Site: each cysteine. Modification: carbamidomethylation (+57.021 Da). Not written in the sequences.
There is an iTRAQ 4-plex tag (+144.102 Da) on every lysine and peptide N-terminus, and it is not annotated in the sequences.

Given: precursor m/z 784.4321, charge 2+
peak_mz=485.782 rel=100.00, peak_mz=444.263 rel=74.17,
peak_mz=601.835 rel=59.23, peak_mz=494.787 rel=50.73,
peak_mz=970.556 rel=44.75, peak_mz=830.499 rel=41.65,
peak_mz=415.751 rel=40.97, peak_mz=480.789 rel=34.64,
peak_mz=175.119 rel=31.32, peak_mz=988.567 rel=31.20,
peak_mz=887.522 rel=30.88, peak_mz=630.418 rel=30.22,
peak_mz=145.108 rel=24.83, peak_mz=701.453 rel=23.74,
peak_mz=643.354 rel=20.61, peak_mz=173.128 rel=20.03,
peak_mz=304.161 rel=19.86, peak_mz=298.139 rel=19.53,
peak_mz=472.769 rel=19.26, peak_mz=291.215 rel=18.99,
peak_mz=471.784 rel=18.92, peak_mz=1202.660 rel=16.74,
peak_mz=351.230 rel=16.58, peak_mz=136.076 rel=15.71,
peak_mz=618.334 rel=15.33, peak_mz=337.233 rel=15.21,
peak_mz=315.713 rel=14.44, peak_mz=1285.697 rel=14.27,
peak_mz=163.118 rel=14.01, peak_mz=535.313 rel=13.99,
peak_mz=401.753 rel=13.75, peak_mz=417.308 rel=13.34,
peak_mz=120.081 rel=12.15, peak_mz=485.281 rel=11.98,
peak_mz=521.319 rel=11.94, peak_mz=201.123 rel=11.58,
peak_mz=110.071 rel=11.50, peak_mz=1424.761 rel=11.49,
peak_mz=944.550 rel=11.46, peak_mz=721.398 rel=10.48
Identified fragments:
mz,ion
417.308,b1
630.418,b3
701.453,b4
830.499,b5
887.522,b6
444.263,b6 2+
988.567,b7
494.787,b7 2+
1202.660,b9
601.835,b9 2+
970.556,b7-H2O
485.782,b7-H2O 2+
535.313,b8-H2O 2+
1285.697,b10-H2O
643.354,b10-H2O 2+
173.128,TV-CO internal
201.123,TV internal
120.081,Imm-F
145.108,intact tag
Best hit: KVNAEGTVDTVF - firm, 99%
Modified residues: only the fixed ones; Formula: C64[13C]6H114N16[15N]2O22; Cleavages seen: 7 of 11; Measured neutral mass: 1566.850 Da; Cleavage: one end was not made by the enzyme; Residues whose order the peaks leave open: V2-N3, V8-D9, T10-F12

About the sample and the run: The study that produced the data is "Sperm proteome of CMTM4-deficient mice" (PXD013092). Source species: Mus musculus. Recorded for this sample: material: sperm; itraq mix: Cmtm4 knockout and wild type. Proteolysis: trypsin. Note that the instrument was Q Exactive.